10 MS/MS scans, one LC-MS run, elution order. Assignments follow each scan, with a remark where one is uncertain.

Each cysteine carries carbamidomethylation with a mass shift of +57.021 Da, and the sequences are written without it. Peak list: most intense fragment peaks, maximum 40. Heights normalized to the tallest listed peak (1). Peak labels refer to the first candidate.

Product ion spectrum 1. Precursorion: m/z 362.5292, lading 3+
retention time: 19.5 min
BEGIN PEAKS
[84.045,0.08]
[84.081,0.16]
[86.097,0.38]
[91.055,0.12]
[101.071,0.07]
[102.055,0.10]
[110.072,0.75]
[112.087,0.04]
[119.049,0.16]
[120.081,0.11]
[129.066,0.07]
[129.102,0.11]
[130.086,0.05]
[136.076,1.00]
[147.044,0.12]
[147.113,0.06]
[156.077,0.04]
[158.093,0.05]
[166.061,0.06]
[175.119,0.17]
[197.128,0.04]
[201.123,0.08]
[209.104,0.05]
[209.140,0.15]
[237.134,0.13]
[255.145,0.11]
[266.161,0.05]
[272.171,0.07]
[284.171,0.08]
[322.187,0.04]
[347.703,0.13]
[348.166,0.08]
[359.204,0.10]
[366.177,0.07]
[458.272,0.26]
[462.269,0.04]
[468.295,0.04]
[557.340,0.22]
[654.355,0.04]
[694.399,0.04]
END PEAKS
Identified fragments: 175.12 y1 +R | 272.17 y2 +P | 359.20 y3 +S | 458.27 y4 +V | 557.34 y5 +V | 694.40 y6 +H | 347.70 y6++ | 158.09 y1-NH3 | 255.15 y2-NH3 | 209.14 internal VH-CO | 237.13 internal VH | 348.17 internal EVH-H2O | 366.18 internal EVH | 84.05 imm E-H2O | 102.06 imm E | 110.07 imm H | 112.09 imm R-NH3 | 136.08 imm Y
Ranking:
- YEVHVVSPR (prob. 99%)
PTMs: none; Theoretical neutral mass: 1084.5665 Da; Observed mass: 1084.566 Da; Residues the ladder does not order: Y1-V3

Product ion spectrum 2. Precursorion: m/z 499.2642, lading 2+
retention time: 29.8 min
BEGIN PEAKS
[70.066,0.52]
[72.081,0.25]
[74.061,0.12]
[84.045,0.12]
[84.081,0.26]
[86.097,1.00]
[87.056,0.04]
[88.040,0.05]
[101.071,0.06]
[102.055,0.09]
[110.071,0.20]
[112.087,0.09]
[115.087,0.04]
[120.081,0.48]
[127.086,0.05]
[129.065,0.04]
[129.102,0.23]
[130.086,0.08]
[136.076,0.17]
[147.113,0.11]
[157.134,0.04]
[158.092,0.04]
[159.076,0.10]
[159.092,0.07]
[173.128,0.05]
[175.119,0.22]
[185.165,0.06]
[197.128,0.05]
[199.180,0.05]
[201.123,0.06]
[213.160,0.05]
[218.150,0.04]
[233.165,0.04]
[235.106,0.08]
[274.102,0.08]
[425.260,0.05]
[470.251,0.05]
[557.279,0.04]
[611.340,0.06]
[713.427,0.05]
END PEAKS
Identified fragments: 175.12 y1 +R | 425.26 y3 +HI | 611.34 y4 +W | 159.08 b2 +TG | 274.10 b3 +D | 158.09 y1-NH3 | 74.06 a1 | 86.10 imm L/I | 88.04 imm D | 110.07 imm H | 112.09 imm R-NH3 | 159.09 imm W
Ranking:
- TGDIWHIR (prob. 99%)
PTMs: none; Theoretical neutral mass: 996.5141 Da; Observed mass: 996.514 Da; Residues the ladder does not order: T1-G2, H6-I7

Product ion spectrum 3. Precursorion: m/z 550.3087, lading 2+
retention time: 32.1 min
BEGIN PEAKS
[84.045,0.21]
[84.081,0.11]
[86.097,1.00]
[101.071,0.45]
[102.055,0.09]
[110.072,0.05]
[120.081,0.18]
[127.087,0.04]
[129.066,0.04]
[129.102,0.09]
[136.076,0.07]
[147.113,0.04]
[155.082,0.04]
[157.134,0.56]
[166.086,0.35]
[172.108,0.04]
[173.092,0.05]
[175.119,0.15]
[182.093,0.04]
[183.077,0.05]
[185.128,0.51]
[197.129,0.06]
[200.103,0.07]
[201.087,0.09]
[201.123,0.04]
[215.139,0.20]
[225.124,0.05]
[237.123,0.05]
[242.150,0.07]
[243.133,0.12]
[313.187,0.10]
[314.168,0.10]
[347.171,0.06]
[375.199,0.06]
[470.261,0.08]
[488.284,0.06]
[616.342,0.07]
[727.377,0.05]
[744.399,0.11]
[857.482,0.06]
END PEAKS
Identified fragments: 175.12 y1 +R | 375.20 y3 +AE | 488.28 y4 +I | 616.34 y5 +Q | 744.40 y6 +Q | 857.48 y7 +I | 243.13 b2 +EL | 727.38 y6-NH3 | 225.12 b2-H2O | 102.06 a1 | 215.14 a2 | 313.19 internal QIA | 314.17 internal IAE | 84.05 imm E-H2O | 86.10 imm L/I | 101.07 imm Q
Ranking:
- ELIQQIAER (prob. 99%)
PTMs: none; Theoretical neutral mass: 1098.6033 Da; Observed mass: 1098.603 Da; Residues the ladder does not order: E1-L2, A7-E8

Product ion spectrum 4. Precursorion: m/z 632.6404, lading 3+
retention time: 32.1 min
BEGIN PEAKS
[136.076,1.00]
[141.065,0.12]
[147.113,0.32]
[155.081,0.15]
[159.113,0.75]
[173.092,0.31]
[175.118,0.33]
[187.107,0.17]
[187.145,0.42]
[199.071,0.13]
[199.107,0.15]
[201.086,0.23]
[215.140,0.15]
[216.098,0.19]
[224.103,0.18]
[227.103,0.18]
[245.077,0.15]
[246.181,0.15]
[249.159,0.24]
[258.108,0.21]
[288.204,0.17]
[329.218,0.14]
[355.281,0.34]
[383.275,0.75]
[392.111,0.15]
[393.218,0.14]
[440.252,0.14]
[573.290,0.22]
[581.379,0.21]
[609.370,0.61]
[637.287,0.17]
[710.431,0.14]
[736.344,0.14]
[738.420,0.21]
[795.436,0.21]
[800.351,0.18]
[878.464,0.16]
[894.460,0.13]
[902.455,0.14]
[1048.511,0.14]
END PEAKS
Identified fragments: 147.11 y1 +K | 246.18 y2 +V | 393.22 y3 +M(+15.99) | 637.29 y5 +DE | 800.35 y6 +Y | 383.28 b3 +RLL | 609.37 b5 +PE | 738.42 b6 +E | 795.44 b7 +G | 329.22 y3-CH4SO | 573.29 y5-CH4SO | 878.46 b8-H2O | 355.28 a3 | 581.38 a5 | 155.08 internal TA-H2O | 173.09 internal TA | 199.11 internal PE-CO | 201.09 internal AE | 227.10 internal PE | 245.08 internal DE | 392.11 internal DEM(+15.99) | 136.08 imm Y
Ranking:
- RLLPEEGTAEYDEM(+15.99)VK (prob. 99%)
PTMs: oxidation on M14; Theoretical neutral mass: 1894.8982 Da; Observed mass: 1894.899 Da; Residues the ladder does not order: R1-L3, P4-E5, T8-E10, D12-E13

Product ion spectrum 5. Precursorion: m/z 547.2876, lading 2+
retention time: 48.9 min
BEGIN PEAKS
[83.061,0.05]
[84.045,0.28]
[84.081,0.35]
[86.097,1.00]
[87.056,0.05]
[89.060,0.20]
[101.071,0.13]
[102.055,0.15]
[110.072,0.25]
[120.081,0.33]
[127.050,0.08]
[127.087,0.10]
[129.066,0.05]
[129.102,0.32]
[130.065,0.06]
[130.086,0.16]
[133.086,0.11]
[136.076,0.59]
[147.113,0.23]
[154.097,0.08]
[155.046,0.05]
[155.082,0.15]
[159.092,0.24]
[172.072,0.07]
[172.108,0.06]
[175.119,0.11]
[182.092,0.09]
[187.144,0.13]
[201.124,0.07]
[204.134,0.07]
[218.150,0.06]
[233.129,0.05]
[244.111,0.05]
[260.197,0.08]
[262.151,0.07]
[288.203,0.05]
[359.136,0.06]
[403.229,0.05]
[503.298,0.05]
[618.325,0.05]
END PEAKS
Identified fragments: 147.11 y1 +K | 260.20 y2 +L | 503.30 y4 +GW | 618.33 y5 +D | 129.10 y1-H2O | 130.09 y1-NH3 | 182.09 b2-H2O | 101.07 a1 | 172.11 a2 | 359.14 internal DGW | 84.05 imm Q-NH3 | 84.08 imm K-NH3 | 86.10 imm L/I | 136.08 imm Y | 159.09 imm W
Ranking:
- QAYLDGWLK (prob. 99%)
PTMs: none; Theoretical neutral mass: 1092.5604 Da; Observed mass: 1092.561 Da; Residues the ladder does not order: Q1-L4, G6-W7

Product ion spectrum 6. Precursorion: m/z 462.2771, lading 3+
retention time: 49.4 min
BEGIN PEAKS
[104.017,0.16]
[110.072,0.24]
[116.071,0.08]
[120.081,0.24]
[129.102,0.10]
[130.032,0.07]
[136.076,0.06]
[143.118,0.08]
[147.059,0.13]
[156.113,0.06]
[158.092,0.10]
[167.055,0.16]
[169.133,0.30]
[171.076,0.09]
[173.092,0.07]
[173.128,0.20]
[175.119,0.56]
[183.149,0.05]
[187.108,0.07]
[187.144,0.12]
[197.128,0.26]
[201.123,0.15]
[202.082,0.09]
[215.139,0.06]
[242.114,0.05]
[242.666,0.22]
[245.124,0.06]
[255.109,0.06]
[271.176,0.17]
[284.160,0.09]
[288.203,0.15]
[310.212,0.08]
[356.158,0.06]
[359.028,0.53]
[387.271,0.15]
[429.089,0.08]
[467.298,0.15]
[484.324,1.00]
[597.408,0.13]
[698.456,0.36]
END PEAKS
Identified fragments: 175.12 y1 +R | 288.20 y2 +L | 387.27 y3 +V | 484.32 y4 +P | 242.67 y4++ | 597.41 y5 +L | 698.46 y6 +T | 201.12 b2 +IS | 158.09 y1-NH3 | 271.18 y2-NH3 | 467.30 y4-NH3 | 284.16 b3-H2O | 173.13 a2 | 169.13 internal PV-CO | 173.09 internal TA | 187.14 internal LT-CO | 197.13 internal PV | 202.08 internal NS | 215.14 internal LT | 310.21 internal LPV
Ranking:
- ISTANSLTLPVLR (prob. 99%)
PTMs: none; Theoretical neutral mass: 1383.8086 Da; Observed mass: 1383.809 Da; Residues the ladder does not order: I1-S2, T3-L7

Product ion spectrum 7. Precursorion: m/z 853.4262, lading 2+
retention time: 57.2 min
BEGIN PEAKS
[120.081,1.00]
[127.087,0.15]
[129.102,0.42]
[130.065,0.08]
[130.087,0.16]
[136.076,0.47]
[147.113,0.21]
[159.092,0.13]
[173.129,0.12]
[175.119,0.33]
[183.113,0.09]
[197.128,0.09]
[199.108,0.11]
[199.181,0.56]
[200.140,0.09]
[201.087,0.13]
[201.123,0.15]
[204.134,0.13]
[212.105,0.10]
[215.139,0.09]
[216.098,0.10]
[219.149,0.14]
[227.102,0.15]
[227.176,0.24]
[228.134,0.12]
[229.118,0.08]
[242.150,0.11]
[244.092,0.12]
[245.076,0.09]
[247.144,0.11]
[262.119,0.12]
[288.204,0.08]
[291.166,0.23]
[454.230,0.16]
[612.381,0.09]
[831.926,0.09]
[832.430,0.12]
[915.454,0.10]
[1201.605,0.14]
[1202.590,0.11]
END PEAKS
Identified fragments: 147.11 y1 +K | 204.13 y2 +G | 291.17 y3 +S | 454.23 y4 +Y | 915.45 y8 | 227.18 b2 +LL | 129.10 y1-H2O | 130.09 y1-NH3 | 199.18 a2 | 173.13 internal LS-CO | 183.11 internal LS-H2O | 200.14 internal NL-CO | 201.12 internal LS | 216.10 internal NE-CO | 228.13 internal NL | 244.09 internal NE | 262.12 internal FN | 120.08 imm F | 136.08 imm Y
Ranking:
- LLSSFNESFNLYSGK (prob. 90%)
PTMs: none; Theoretical neutral mass: 1704.8359 Da; Observed mass: 1704.838 Da; Residues the ladder does not order: S3-E7, S8-L11

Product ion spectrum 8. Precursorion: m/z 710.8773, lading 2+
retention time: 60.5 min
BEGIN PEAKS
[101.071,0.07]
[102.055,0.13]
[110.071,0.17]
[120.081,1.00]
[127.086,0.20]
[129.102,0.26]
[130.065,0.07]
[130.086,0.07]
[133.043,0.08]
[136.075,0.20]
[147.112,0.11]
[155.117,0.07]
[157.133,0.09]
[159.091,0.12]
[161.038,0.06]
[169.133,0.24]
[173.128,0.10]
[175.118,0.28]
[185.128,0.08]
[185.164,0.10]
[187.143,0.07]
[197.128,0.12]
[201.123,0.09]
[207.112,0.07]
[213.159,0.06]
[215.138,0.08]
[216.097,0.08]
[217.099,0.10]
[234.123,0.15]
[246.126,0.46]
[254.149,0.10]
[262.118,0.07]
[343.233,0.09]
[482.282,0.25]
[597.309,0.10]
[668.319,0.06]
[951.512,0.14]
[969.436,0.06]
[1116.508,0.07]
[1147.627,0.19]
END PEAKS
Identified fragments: 175.12 y1 +R | 668.32 y5 | 951.51 y8 +GLL | 1147.63 y10 +PV | 133.04 a1 | 246.13 a2 | 254.15 internal PVG | 136.08 imm Y
Ranking:
- CIPVGLLIGYCR (prob. 90%)
PTMs: only the fixed ones; Theoretical neutral mass: 1419.7367 Da; Observed mass: 1419.740 Da; Residues the ladder does not order: C1-I2, P3-V4, G5-L7, I8-C11

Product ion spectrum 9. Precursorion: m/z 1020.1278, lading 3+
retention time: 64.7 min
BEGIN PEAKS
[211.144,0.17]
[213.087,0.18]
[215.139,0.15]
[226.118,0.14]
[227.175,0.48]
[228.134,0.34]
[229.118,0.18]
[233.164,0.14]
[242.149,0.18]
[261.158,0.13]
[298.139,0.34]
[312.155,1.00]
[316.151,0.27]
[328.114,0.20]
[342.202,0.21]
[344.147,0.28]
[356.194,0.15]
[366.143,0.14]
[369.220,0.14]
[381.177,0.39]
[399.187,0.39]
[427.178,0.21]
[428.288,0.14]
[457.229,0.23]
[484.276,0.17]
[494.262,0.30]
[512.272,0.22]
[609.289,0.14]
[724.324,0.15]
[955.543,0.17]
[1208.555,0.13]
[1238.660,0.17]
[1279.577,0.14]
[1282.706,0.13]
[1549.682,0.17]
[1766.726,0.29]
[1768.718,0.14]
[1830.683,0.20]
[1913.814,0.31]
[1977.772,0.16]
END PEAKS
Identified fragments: 1208.56 y9 | 1279.58 y10 +A | 1977.77 y16 | 227.18 b2 +LL | 342.20 b3 +D | 457.23 b4 +D | 1549.68 y13-CH4SO | 1766.73 y15-CH4SO
Ranking:
- LLDDPVDSIIFGCSSCAEEEERLM(+15.99)EK (prob. 60%)
Observed mass: 3057.362 Da

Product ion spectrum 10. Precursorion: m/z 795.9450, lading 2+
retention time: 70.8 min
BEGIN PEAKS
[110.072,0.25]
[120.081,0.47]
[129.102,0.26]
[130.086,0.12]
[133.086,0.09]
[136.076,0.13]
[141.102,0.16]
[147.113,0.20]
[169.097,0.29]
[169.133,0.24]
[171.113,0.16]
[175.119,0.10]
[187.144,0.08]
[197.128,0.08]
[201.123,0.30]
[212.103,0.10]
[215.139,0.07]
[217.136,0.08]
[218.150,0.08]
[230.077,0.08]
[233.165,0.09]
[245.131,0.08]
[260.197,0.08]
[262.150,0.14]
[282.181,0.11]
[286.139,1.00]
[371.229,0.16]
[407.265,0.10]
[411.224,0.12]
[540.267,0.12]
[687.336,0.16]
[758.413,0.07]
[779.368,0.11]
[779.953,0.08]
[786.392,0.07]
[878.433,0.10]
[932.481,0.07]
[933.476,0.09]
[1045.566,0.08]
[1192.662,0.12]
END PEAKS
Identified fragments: 147.11 y1 +K | 260.20 y2 +L | 407.27 y3 +F | 1192.66 y10 | 171.11 b2 +IG | 286.14 b3 +D | 129.10 y1-H2O | 130.09 y1-NH3 | 282.18 internal IPA | 411.22 internal PAIE | 540.27 internal PAIEE | 687.34 internal PAIEEF | 120.08 imm F
Ranking:
- IGDIPAIEEFVFLK (prob. 90%)
PTMs: none; Theoretical neutral mass: 1589.8705 Da; Observed mass: 1589.875 Da; Residues the ladder does not order: I1-G2, P5-V11

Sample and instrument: Cleaved with trypsin. Fragmentation mode: HCD.